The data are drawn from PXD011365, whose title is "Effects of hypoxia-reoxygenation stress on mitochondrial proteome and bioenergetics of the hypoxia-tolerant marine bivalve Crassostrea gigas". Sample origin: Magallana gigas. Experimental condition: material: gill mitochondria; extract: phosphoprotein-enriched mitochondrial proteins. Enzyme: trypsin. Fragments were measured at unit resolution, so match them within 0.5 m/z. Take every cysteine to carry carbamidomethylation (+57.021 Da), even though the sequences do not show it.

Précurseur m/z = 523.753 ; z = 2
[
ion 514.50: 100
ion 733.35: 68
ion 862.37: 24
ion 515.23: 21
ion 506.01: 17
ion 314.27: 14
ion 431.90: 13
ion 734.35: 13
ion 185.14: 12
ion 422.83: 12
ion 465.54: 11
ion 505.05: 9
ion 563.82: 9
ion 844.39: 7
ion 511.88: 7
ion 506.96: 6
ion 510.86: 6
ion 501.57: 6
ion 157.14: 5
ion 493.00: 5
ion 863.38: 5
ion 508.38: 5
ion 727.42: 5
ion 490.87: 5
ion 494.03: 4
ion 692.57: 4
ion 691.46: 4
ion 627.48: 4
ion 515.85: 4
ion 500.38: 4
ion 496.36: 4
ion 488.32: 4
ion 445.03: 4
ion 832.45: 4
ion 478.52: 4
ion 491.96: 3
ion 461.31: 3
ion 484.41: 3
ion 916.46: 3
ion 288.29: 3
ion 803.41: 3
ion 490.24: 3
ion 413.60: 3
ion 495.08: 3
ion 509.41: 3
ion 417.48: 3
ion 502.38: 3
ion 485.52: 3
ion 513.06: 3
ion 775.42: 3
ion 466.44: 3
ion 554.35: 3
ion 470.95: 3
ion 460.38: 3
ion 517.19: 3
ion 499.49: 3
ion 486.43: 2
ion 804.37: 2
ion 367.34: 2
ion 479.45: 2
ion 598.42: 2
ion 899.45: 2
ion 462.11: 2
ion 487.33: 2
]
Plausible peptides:
1. ALEPTDESGK - confident, 98%
Modified residues: none | Chemical formula: C43H71N11O19 | Calculated mass: 1045.4928 Da | Intensity explained: 54% | From protein: EF-hand domain-containing protein (A0A8W8JXS6) | Taxon: Magallana gigas | Order taken from the database: A1-L2, P4-K10
Fragment ions:
parent-H2O²⁺ 514.50
y7 733.35
y8 862.37
b3 314.27
y8²⁺ 431.90
y7+i 734.35
b2 185.14
y8-H2O²⁺ 422.83
y8-H2O 844.39
a2 157.14
y8+i 863.38
y5-H2O 517.19